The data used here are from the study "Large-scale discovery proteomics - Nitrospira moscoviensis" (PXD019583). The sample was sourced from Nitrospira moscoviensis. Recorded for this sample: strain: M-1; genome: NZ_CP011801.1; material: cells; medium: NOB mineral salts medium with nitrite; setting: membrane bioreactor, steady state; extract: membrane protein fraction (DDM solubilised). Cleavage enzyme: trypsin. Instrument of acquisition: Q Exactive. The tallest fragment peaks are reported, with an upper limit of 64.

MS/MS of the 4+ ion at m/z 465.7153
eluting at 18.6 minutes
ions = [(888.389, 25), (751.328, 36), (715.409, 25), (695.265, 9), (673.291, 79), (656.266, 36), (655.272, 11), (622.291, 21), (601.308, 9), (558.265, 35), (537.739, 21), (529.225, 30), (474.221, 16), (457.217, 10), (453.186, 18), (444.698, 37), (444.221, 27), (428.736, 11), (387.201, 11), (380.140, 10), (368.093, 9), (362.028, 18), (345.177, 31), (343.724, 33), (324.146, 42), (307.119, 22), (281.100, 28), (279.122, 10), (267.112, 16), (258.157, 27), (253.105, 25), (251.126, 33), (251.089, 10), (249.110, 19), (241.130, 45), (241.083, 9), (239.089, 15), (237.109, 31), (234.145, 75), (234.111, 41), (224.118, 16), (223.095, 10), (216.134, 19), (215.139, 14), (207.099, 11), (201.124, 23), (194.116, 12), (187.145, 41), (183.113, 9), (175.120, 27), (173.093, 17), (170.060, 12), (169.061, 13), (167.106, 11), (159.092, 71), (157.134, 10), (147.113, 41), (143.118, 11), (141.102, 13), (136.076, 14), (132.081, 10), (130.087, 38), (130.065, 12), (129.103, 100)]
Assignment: TREGNDLWHEMQESK
Confidence: 99%
PTMs: none; Chemical formula: C77H118N24O28S; Theoretical neutral mass: 1858.8268 Da; Intensity explained: 59%; Backbone bonds with an ion: 11 of 14; Protein: ATP synthase subunit beta (atpD, A0A0K2G7Z8); Location: 192-206
Assigned peaks: 129.10 -> y1-H2O+, 130.09 -> y1-NH3+, 147.11 -> y1+, 159.09 -> immonium W, 173.09 -> y3-H2O++, 216.13 -> y2-H2O+, 234.15 -> y2+, 241.13 -> b2-NH3+, 258.16 -> b2+, 267.11 -> int. HE, 324.15 -> int. WH, 345.18 -> y3-H2O+, 387.20 -> b3+, 444.22 -> b4+, 444.70 -> y7++, 453.19 -> int. WHE, 457.22 -> int. REGN, 474.22 -> y4-NH3+, 529.23 -> y8-NH3++, 537.74 -> y8++, 558.27 -> b5+, 622.29 -> y5+, 656.27 -> b6-NH3+, 673.29 -> b6+, 751.33 -> y6+, 888.39 -> y7+